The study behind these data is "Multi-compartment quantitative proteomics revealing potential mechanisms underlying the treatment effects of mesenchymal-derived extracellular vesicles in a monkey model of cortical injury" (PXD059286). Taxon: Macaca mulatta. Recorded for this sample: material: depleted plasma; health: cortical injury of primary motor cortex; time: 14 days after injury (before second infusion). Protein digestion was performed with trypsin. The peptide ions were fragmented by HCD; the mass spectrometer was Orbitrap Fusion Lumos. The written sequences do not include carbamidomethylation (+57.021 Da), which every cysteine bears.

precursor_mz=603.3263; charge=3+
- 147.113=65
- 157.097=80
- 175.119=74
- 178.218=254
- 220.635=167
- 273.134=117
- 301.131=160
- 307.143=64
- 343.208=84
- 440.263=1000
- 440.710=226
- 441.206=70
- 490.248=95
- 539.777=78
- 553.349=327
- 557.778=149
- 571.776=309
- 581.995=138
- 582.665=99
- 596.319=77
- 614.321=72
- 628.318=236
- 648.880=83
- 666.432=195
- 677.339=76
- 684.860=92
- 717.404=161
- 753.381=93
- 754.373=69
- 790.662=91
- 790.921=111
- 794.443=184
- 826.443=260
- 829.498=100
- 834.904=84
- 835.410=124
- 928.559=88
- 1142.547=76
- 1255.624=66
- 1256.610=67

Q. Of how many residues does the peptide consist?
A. It contains 16 residues.

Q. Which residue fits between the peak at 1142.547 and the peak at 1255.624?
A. The gap comes to 113.077. The residue that fits is leucine or isoleucine (L/I), residue mass 113.084.

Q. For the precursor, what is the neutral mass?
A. Subtract 1.00728 from the m/z and multiply the result by 3: 1806.957 Da.

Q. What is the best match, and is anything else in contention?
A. GVAM(ox)HRPDVYLLPPAR (confidence 99%)

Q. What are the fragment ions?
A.
m/z 440.263: y4
m/z 553.349: y5
m/z 571.776: b10^2+
m/z 826.443: y14^2+
m/z 628.318: b11^2+
m/z 440.710: b8^2+
m/z 666.432: y6
m/z 794.443: y14-CH4SO^2+
m/z 220.635: y4^2+
m/z 717.404: y12^2+
m/z 581.995: prec-CH4SO^3+
m/z 790.921: y13^2+
m/z 829.498: y7
m/z 490.248: b9^2+
m/z 684.860: b12^2+
m/z 928.559: y8
m/z 343.208: y3
m/z 648.880: y11^2+
m/z 157.097: b2
m/z 1142.547: b10
m/z 175.119: y1
m/z 441.206: internal M(ox)HR
m/z 1255.624: b11

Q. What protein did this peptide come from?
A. Ig-like domain-containing protein (EGK_18625, G7MWV9), residues 470 to 485 (shared; other genes: 6).